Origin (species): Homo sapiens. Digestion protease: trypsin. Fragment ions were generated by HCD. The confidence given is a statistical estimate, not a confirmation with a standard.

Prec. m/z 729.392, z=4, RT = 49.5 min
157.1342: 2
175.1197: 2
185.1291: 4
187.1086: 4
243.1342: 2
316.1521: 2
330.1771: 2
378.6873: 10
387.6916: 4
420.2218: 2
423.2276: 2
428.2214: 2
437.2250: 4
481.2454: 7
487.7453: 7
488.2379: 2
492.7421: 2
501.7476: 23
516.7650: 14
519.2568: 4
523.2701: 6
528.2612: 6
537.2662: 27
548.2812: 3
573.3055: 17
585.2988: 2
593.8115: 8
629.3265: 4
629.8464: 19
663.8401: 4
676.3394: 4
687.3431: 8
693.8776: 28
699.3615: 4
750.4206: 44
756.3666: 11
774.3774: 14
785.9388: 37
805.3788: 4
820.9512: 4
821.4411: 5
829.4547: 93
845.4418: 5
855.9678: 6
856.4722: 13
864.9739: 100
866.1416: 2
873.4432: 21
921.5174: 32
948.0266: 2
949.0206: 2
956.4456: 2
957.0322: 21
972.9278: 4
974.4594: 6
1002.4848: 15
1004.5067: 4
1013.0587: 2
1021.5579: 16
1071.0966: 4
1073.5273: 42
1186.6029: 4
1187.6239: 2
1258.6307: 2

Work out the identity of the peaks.
175.1197	y1 +R
420.2218	y4 +STG
548.2812	y5 +Q
676.3394	y6 +Q
805.3788	y7 +E
481.2454	y8++ +R
516.7650	y9++ +A
573.3055	y10++ +L
629.8464	y11++ +L
693.8776	y12++ +Q
750.4206	y13++ +L
785.9388	y14++ +A
829.4547	y15++ +S
864.9739	y16++ +A
921.5174	y17++ +L
957.0322	y18++ +A
1021.5579	y19++ +E
1071.0966	y20++ +V
687.3431	b6
774.3774	b7 +S
387.6916	b7++
873.4432	b8 +V
437.2250	b8++
1002.4848	b9 +E
501.7476	b9++
1073.5273	b10 +A
537.2662	b10++
1186.6029	b11 +L
593.8115	b11++
629.3265	b12++ +A
855.9678	y16-H2O++
948.0266	y18-H2O++
756.3666	b7-H2O
378.6873	b7-H2O++
428.2214	b8-H2O++
492.7421	b9-H2O++
528.2612	b10-H2O++
585.2988	b11-NH3++
663.8401	b13-H2O++
699.3615	b14-H2O++
157.1342	int AL-CO
185.1291	int AL
187.1086	int VS
316.1521	int SVE
856.4722	y16-H2O++ 13C

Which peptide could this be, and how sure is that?
STERNVSVEALASALQLLAREQQSTGR, 99%

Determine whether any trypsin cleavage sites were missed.
Cleavage did not occur after R4 and R20; the total is 2.

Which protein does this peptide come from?
Apolipoprotein F (APOF, Q13790), residues 135 to 161.

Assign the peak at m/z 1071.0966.
The ion y20++ gives the peak at m/z 1071.0966; it corresponds to the last 20 residues (VEALASALQLLAREQQSTGR), charge 2+.

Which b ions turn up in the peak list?
b6, b7, b8, b9, b10, b11 and b12.